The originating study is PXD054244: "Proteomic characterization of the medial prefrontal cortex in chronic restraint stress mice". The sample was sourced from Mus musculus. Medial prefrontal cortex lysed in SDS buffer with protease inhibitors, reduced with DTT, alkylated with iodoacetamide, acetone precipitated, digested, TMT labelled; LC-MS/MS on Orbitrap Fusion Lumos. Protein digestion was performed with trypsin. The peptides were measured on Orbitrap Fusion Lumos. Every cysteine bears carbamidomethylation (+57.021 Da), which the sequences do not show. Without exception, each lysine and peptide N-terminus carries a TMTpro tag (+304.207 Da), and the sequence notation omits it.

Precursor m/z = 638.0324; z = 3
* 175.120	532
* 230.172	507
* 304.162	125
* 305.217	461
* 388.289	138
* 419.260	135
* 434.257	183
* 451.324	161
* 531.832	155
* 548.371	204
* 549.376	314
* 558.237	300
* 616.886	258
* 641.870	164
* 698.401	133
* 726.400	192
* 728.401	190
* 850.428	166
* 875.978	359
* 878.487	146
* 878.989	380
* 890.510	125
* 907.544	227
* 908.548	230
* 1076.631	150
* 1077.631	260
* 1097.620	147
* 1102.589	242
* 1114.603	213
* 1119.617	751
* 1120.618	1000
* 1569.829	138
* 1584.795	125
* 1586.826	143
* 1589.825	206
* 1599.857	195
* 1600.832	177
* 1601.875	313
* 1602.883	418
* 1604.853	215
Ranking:
#1 NSQTDKLVNER 90%
Mods: only the fixed ones
Elemental formula: C68[13C]14H140N20[15N]4O27
Calculated mass: 1911.0671 Da
Precursor mass error: +4.3 ppm
Bond coverage: 5 of 10
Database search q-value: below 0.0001
Organism: Mus musculus
Neutral mass: 1911.075 Da
Order not fixed by the main ion series: S2-D5, L7-N9
Labelled peaks: 175.12 = y1+; 304.16 = y2+; 305.22 = whole tag; 419.26 = b1+; 531.83 = y6++; 641.87 = b6++; 850.43 = b5+